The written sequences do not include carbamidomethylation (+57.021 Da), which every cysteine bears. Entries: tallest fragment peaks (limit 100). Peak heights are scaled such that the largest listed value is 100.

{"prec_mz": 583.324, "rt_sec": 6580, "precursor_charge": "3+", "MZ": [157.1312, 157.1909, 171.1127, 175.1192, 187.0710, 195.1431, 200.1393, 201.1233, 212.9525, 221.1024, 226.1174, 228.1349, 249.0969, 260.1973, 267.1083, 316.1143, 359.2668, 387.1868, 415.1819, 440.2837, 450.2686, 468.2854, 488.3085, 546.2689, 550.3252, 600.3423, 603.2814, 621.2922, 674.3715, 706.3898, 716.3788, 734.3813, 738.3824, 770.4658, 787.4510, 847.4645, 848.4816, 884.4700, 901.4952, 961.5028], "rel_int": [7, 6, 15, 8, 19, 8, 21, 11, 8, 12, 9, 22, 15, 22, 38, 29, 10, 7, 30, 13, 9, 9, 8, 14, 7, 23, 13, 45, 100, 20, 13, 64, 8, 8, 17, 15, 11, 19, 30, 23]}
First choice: EHPTVGLLNIGEEVIK
Confidence: 99%
Modified residues: none; Formula: C78H130N20O25; Theoretical neutral mass: 1746.9516 Da; Share of listed intensity explained: 80%; Bonds covered: 9 of 15; Organism: Cupriavidus metallidurans; Observed mass: 1746.950 Da; Order not shown by the fragments: E1-H2, P3-G6, G11-E12, I15-K16
Assignments: GL internal at 171.1127; GE internal at 187.0710; LN-CO internal at 200.1393; TV internal at 201.1233; LN internal at 228.1349; b2-H2O at 249.0969; y2 at 260.1973; b2 at 267.1083; GEE internal at 316.1143; y3 at 359.2668; GEEV internal at 415.1819; y4 at 488.3085; b5-H2O at 546.2689; b6-H2O at 603.2814; b6 at 621.2922; y6 at 674.3715; a7 at 706.3898; b7-H2O at 716.3788; b7 at 734.3813; y7 at 787.4510; b8 at 847.4645; y8-NH3 at 884.4700; y8 at 901.4952; b9 at 961.5028

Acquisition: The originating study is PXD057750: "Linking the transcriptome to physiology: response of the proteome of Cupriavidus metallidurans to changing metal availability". The sample was sourced from Cupriavidus metallidurans CH34. Protease used: trypsin. Mass spectrometer Orbitrap Exploris 480, fragmentation HCD.